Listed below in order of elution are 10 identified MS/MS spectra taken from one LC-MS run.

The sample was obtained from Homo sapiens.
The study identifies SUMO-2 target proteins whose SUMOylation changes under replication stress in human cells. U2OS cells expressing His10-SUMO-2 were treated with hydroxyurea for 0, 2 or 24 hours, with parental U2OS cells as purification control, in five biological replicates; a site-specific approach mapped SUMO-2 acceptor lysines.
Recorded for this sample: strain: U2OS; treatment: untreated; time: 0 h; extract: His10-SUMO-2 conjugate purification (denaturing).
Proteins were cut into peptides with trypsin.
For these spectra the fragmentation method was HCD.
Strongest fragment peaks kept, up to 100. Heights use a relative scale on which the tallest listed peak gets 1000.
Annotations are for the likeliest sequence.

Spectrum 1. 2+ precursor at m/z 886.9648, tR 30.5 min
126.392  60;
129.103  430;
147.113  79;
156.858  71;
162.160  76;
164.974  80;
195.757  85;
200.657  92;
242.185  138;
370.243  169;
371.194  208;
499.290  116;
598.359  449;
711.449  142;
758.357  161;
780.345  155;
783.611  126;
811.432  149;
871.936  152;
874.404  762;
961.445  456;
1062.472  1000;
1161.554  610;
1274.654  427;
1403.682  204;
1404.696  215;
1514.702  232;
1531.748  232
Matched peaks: [(129.103, "y1-H2O+"), (147.113, "y1+"), (242.185, "b2+"), (370.243, "b3+"), (371.194, "int(QEL)"), (499.290, "b4+"), (711.449, "b6+"), (874.404, "y7+"), (961.445, "y8+"), (1062.472, "y9+"), (1161.554, "y10+"), (1274.654, "y11+"), (1403.682, "y12+"), (1404.696, "y12+ M+1"), (1514.702, "y13-NH3+"), (1531.748, "y13+")]
Putative IDs:
  LKQELVTSPHNYTDK, 99%
Protein match: Uncharacterized protein C14orf93 (C14orf93, Q9H972)

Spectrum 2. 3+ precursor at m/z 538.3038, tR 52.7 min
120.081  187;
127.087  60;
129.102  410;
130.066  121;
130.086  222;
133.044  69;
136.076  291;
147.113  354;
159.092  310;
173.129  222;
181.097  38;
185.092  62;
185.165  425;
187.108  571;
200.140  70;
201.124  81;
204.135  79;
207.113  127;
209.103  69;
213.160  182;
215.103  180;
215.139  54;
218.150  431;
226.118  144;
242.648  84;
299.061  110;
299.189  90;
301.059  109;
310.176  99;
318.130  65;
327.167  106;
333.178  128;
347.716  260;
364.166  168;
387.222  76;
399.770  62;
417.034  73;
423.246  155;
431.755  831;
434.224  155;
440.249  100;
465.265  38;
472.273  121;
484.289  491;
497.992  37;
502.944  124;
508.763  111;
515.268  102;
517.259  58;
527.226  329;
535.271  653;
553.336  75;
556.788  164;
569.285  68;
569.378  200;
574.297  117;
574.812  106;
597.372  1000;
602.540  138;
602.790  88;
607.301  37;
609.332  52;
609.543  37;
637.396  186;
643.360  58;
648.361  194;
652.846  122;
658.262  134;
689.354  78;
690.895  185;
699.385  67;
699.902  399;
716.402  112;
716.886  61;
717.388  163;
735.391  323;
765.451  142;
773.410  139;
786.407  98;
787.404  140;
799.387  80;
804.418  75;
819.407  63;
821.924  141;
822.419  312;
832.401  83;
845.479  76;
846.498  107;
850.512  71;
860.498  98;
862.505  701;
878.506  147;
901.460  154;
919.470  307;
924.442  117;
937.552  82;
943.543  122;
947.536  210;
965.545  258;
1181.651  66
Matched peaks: [(129.102, "y1-H2O+"), (130.086, "y1-NH3+"), (147.113, "y1+"), (185.092, "int(PS)"), (185.165, "int(VL-CO)"), (187.108, "a2+"), (200.140, "y2-H2O+"), (201.124, "y2-NH3+"), (209.103, "y4-NH3++"), (213.160, "int(VL)"), (215.103, "b2+"), (215.139, "int(IT)"), (218.150, "y2+"), (242.648, "b4++"), (299.189, "b5++"), (310.176, "b3-H2O+"), (318.130, "int(TTD)"), (333.178, "y3+"), (347.716, "b6++"), (434.224, "y4+"), (484.289, "b4+"), (508.763, "y10++"), (517.259, "y5-H2O+"), (535.271, "y5+"), (556.788, "y11-NH3++"), (569.378, "a5+"), (597.372, "b5+"), (643.360, "y12++"), (648.361, "y6+"), (690.895, "y13-H2O++"), (699.902, "y13++"), (717.388, "y7-H2O+"), (735.391, "y7+"), (804.418, "y8-H2O+"), (822.419, "y8+"), (850.512, "a8+"), (860.498, "b8-H2O+"), (878.506, "b8+"), (901.460, "y9-H2O+"), (919.470, "y9+"), (937.552, "a9+"), (947.536, "b9-H2O+"), (965.545, "b9+")]
Putative IDs:
  DVLRLPPSSITTDAK, 99%
Protein match: Nuclear factor related to kappa-B-binding protein (NFRKB, Q6P4R8)

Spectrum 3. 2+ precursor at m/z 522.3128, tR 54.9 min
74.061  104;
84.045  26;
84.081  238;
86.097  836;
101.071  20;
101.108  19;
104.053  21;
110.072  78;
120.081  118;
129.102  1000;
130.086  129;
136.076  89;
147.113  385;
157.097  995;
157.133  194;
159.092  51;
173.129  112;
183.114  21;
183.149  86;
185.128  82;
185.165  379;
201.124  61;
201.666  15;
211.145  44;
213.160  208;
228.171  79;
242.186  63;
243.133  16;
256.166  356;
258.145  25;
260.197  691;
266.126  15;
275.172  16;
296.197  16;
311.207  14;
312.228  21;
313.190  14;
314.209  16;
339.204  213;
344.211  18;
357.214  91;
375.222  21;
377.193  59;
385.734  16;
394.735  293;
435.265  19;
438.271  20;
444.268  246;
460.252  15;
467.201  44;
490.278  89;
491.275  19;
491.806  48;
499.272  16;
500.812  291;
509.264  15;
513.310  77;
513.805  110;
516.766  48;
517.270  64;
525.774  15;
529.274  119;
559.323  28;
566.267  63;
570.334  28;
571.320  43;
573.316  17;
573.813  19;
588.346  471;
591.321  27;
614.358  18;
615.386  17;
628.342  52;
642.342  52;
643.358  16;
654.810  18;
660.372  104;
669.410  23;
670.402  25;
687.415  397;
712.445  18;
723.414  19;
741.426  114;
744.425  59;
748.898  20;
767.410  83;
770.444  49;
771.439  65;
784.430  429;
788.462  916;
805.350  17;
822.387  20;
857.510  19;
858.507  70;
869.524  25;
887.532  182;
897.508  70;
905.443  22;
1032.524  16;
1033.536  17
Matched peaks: [(74.061, "Imm-T"), (84.081, "Imm-K-NH3"), (86.097, "Imm-L/I"), (101.108, "Imm-K"), (129.102, "a1+"), (130.086, "y1-NH3+"), (147.113, "y1+"), (157.097, "b1+"), (173.129, "int(VT-CO)"), (183.114, "int(VT-H2O)"), (201.124, "int(VT)"), (228.171, "a2+"), (242.186, "y2-H2O+"), (256.166, "b2+"), (258.145, "int(TVG)"), (260.197, "y2+"), (339.204, "b3-H2O+"), (344.211, "y6++"), (357.214, "b3+"), (375.222, "y3+"), (385.734, "y7-H2O++"), (394.735, "y7++"), (435.265, "y8-H2O++"), (438.271, "b4-H2O+"), (444.268, "y8++"), (513.310, "y4-H2O+"), (513.805, "p-NH3++"), (570.334, "y5-H2O+"), (571.320, "y5-NH3+"), (588.346, "y5+"), (669.410, "b6+"), (687.415, "y6+"), (767.410, "b7-NH3+"), (771.439, "y7-NH3+"), (784.430, "b7+"), (788.462, "y7+"), (869.524, "y8-H2O+"), (887.532, "y8+"), (897.508, "b8+")]
Putative IDs:
  [+43.0058]-LVTVGRDLK, 99%
Protein match: Guanine nucleotide-exchange factor SEC12 (PREB, Q9HCU5)

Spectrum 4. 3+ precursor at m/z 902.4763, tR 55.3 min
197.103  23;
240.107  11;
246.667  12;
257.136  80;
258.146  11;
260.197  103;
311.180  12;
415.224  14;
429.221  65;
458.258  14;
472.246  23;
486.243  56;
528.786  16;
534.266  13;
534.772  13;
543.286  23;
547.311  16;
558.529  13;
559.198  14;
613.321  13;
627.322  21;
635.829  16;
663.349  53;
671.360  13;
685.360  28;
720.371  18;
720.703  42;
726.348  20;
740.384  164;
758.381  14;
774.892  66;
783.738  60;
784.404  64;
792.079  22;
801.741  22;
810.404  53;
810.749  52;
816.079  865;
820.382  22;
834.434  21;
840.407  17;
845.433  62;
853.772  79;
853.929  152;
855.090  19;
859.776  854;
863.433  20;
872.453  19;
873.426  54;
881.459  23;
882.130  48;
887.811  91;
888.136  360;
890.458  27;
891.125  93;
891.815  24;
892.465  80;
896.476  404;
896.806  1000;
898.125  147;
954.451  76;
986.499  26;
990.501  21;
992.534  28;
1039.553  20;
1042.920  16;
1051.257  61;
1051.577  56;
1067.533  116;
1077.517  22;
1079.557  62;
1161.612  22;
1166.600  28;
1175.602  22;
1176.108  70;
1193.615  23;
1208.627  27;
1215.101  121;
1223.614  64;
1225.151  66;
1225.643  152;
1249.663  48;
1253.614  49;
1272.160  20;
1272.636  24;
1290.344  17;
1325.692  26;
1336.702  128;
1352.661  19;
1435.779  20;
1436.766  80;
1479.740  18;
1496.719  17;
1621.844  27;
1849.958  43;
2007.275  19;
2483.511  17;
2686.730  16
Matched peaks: [(240.107, "b2-NH3+"), (257.136, "b2+"), (258.146, "int(SGL)"), (260.197, "y2+"), (429.221, "b9++"), (458.258, "y4-H2O+"), (486.243, "b10++"), (534.266, "b11-NH3++"), (534.772, "b11-NH3++ M+1"), (547.311, "y5+"), (627.322, "b12-NH3++"), (635.829, "b12++"), (685.360, "b13++"), (720.371, "b14-NH3++"), (840.407, "b9-NH3+"), (896.476, "p-H2O+++"), (896.806, "p-NH3+++"), (954.451, "b10-NH3+"), (992.534, "y9+"), (1067.533, "b11-NH3+"), (1079.557, "y10+"), (1166.600, "y23-H2O++"), (1175.602, "y23++"), (1215.101, "b24-NH3++"), (1223.614, "b24++"), (1225.151, "y24++"), (1225.643, "y24++ M+1"), (1249.663, "y12+"), (1253.614, "b12-NH3+"), (1336.702, "y13+"), (1352.661, "b13-NH3+"), (1435.779, "y14+"), (1496.719, "b15-NH3+"), (1621.844, "y15+")]
Putative IDs:
  [+43.0058]-GRVGSGSGRNLWVSGLSSTTRATDLK, 90%
Protein match: Scaffold attachment factor B2 (SAFB2, Q14151)

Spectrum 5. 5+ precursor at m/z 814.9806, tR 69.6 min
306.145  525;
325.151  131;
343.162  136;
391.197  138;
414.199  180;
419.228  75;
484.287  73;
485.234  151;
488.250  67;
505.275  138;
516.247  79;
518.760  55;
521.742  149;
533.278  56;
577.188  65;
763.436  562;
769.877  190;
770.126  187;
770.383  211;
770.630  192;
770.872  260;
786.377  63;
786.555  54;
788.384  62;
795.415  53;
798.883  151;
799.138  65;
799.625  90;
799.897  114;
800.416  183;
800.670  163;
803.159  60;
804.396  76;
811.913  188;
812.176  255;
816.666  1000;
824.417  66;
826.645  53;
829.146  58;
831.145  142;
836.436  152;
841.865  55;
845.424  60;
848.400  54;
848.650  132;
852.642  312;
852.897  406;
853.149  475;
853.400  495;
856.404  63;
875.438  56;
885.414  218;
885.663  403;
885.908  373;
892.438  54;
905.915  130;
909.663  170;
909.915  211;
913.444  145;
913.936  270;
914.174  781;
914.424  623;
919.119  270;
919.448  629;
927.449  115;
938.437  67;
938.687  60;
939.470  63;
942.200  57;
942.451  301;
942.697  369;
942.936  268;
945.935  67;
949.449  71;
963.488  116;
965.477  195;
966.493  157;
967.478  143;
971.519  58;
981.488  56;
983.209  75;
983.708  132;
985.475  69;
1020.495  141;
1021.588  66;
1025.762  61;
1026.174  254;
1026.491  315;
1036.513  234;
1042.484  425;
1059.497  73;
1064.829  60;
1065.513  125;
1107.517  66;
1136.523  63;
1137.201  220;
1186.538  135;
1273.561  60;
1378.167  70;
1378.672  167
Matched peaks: [(306.145, "b3+"), (419.228, "b4+"), (484.287, "y4+"), (516.247, "b5-NH3+"), (518.760, "y9++"), (836.436, "y7+"), (919.119, "y24+++"), (919.448, "y24+++ M+1"), (942.936, "y16++"), (965.477, "y8+"), (1036.513, "y9+"), (1107.517, "y29+++"), (1136.523, "y30+++"), (1378.167, "y24++"), (1378.672, "y24++ M+1")]
Putative IDs:
  AAYLNMSEDPSHPSMALNTRFAEVEC[+57.0215]LAESHQHLSK, 90%
Protein match: Chromodomain-helicase-DNA-binding protein 4 (CHD4, Q14839)

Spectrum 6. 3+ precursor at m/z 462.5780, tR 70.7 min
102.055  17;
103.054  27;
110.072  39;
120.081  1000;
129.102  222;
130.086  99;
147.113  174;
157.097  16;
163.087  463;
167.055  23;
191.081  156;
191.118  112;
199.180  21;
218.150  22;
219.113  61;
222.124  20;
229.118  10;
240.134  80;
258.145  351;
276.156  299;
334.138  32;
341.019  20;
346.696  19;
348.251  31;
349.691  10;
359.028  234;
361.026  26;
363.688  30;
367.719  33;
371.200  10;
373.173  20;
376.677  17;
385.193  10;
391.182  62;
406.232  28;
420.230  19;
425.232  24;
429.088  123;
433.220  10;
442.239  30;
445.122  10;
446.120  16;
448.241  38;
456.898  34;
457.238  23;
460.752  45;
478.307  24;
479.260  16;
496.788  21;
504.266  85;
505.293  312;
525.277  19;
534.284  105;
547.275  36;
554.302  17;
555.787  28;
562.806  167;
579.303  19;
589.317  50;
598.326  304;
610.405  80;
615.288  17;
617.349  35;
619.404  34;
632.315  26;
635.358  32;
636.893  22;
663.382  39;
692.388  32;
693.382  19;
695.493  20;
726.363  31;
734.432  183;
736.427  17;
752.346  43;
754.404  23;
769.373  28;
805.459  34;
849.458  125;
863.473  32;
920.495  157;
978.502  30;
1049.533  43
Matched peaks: [(102.055, "Imm-E"), (110.072, "Imm-H"), (120.081, "Imm-F"), (129.102, "y1-H2O+"), (130.086, "y1-NH3+"), (147.113, "y1+"), (163.087, "a1+"), (191.081, "b1+"), (229.118, "int(LD)"), (258.145, "y2-H2O+"), (276.156, "y2+"), (373.173, "y3-H2O+"), (376.677, "b6-NH3++"), (385.193, "b6++"), (391.182, "y3+"), (433.220, "b7-NH3++"), (442.239, "int(ADVR)"), (456.898, "p-NH3+++"), (479.260, "int(HLLD)"), (504.266, "y4+"), (505.293, "y8++"), (547.275, "b9-NH3++"), (555.787, "b9++"), (562.806, "y9++"), (589.317, "y10-H2O++"), (598.326, "y10++"), (615.288, "b5-NH3+"), (617.349, "y5+"), (632.315, "b5+"), (752.346, "b6-NH3+"), (754.404, "y6+"), (769.373, "b6+")]
Putative IDs:
  [+43.0058]-FADVRHLLDEK, 99%
Protein match: Nuclear cap-binding protein subunit 3 (NCBP3, Q53F19)

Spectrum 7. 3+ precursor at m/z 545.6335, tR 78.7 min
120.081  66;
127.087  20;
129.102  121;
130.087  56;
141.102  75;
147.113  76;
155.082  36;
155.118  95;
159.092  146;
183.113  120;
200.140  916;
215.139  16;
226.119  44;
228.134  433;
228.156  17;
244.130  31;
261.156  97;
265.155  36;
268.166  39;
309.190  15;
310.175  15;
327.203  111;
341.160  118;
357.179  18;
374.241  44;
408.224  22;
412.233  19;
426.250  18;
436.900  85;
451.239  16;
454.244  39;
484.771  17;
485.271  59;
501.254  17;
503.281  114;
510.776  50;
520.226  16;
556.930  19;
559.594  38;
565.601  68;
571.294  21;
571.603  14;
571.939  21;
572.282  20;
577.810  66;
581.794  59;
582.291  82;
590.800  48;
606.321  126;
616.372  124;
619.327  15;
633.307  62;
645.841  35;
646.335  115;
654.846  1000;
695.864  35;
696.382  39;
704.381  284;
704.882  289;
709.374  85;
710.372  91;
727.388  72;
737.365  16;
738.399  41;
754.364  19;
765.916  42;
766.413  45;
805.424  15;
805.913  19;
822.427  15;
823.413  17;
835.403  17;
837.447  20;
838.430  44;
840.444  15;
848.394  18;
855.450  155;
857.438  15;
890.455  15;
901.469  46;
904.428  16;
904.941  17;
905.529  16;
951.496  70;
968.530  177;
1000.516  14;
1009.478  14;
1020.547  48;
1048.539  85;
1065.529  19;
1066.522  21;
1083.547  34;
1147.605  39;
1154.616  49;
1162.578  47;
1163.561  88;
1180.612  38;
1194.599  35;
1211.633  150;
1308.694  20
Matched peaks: [(120.081, "Imm-F"), (127.087, "int(PG-CO)"), (129.102, "y1-H2O+"), (130.087, "y1-NH3+"), (147.113, "y1+"), (155.082, "int(PG)"), (159.092, "Imm-W"), (200.140, "a2+"), (228.134, "b2+"), (244.130, "y2-NH3+"), (261.156, "y2+"), (309.190, "b3-H2O+"), (310.175, "b3-NH3+"), (327.203, "b3+"), (341.160, "int(PGW)"), (408.224, "y3+"), (436.900, "y10+++"), (454.244, "int(PGWL)"), (484.771, "y7++"), (571.294, "y4+"), (577.810, "y8++"), (606.321, "y9++"), (646.335, "y10-NH3++"), (654.846, "y10++"), (695.864, "y11-NH3++"), (704.381, "y11++"), (704.882, "y11++ M+1"), (727.388, "y5+"), (838.430, "y6-NH3+"), (855.450, "y6+"), (968.530, "y7+"), (1154.616, "y8+"), (1194.599, "y9-NH3+"), (1211.633, "y9+"), (1308.694, "y10+")]
Putative IDs:
  NIVPGWLQRYFNK, 99%
Protein match: Nuclear pore complex protein Nup153 (NUP153, P49790)

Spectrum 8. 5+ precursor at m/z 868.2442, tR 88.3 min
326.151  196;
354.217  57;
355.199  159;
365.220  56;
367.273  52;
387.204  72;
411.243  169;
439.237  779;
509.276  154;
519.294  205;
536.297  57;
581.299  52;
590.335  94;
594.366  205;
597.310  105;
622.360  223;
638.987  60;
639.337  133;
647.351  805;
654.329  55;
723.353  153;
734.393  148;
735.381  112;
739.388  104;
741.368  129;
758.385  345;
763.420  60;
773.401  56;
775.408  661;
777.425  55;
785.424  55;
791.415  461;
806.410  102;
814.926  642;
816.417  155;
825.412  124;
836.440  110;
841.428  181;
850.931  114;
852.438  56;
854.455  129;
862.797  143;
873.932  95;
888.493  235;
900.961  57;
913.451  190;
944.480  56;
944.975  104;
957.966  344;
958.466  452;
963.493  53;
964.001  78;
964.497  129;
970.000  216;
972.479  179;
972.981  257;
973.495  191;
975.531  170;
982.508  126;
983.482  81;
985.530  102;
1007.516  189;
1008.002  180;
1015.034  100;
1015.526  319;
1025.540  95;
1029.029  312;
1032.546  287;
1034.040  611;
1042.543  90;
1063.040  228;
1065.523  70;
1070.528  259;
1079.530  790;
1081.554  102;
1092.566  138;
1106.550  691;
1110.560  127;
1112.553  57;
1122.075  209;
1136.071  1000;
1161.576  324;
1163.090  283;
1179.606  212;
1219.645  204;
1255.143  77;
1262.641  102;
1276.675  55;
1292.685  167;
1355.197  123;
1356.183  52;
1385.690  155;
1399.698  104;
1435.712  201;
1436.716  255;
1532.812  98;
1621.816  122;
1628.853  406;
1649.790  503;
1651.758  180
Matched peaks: [(354.217, "y3-H2O+"), (355.199, "y3-NH3+"), (365.220, "int(PPAV)"), (439.237, "int(IPPM)"), (509.276, "int(PPAVSG)"), (519.294, "y4+"), (581.299, "y11-H2O++"), (590.335, "y5+"), (597.310, "int(PPTGPF)"), (638.987, "b16+++"), (647.351, "y6+"), (758.385, "y7-NH3+"), (775.408, "y7+"), (806.410, "y16-NH3++"), (814.926, "y16++"), (825.412, "b13++"), (873.932, "b14++"), (888.493, "y8+"), (913.451, "b15-H2O++"), (957.966, "b16++"), (958.466, "b16++ M+1"), (975.531, "y9+"), (985.530, "y19++"), (1007.516, "b17++"), (1015.526, "y10-NH3+"), (1025.540, "y20-NH3++"), (1032.546, "y10+"), (1034.040, "y20++"), (1070.528, "b19-H2O++"), (1079.530, "b19++"), (1110.560, "y22-NH3++"), (1136.071, "b20++"), (1179.606, "y11+"), (1262.641, "b10+"), (1276.675, "y12+"), (1355.197, "b24++"), (1399.698, "b11+"), (1628.853, "y16+"), (1649.790, "b13+")]
Putative IDs:
  VDPFYRHSLFHSYPPAVSGIPPMIPPTGPFGSLQGAFQPK, 90%
Protein match: Autism susceptibility gene 2 protein (AUTS2, Q8WXX7)

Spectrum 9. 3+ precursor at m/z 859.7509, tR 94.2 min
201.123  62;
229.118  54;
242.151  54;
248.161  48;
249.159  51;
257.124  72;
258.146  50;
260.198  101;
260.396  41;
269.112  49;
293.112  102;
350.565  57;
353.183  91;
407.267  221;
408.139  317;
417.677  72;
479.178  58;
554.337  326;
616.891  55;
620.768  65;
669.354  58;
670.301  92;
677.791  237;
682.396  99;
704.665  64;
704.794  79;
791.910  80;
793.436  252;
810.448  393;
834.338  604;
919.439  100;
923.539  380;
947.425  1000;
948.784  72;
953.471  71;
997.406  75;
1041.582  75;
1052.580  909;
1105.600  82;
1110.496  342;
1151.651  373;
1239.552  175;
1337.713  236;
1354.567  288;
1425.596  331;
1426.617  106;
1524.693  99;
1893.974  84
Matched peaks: [(201.123, "int(VE-CO)"), (229.118, "int(VE)"), (242.151, "int(LQ)"), (257.124, "int(QQ)"), (260.198, "y2+"), (293.112, "int(YE)"), (407.267, "y3+"), (408.139, "int(YED)"), (417.677, "b7++"), (479.178, "int(YEDA)"), (554.337, "y4+"), (669.354, "y11++"), (677.791, "b11++"), (682.396, "y5+"), (704.794, "b12-NH3++"), (793.436, "y6-NH3+"), (810.448, "y6+"), (834.338, "b7+"), (919.439, "a8+"), (923.539, "y7+"), (947.425, "b8+"), (1052.580, "y8+"), (1110.496, "b9+"), (1151.651, "y9+"), (1239.552, "b10+"), (1337.713, "y11+"), (1354.567, "b11+"), (1425.596, "b12+"), (1524.693, "b13+")]
Putative IDs:
  MNRTDSEIYEDAVELQQFFIK as its M+1 isotope, 90%
Protein match: Protein polybromo-1 (PBRM1, Q86U86)

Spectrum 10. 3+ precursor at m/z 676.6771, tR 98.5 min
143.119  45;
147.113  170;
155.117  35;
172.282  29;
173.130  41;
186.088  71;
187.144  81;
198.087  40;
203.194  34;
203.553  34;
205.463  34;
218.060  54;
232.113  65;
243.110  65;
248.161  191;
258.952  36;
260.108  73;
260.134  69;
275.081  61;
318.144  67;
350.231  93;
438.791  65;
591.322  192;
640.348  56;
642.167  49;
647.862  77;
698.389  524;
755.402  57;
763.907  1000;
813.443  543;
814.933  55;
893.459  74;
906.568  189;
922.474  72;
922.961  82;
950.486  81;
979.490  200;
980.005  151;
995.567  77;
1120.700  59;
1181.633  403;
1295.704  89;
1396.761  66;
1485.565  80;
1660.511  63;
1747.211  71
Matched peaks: [(147.113, "y1+"), (186.088, "b3+"), (218.060, "int(GC[+57.0215])"), (232.113, "int(C[+57.0215]V-CO)"), (243.110, "b4+"), (248.161, "y2+"), (260.108, "int(C[+57.0215]V)"), (275.081, "int(GGC[+57.0215])"), (591.322, "y10++"), (647.862, "y11++"), (698.389, "y12++"), (755.402, "y13-NH3++"), (763.907, "y13++"), (813.443, "y14++"), (893.459, "y15++"), (950.486, "y17++"), (995.567, "y8+"), (1181.633, "y10+")]
Putative IDs:
  AGGGC[+57.0215]VMTIGEMLRSFLTK, 99%
Protein match: Pre-mRNA-splicing factor 38B (PRPF38B, Q5VTL8)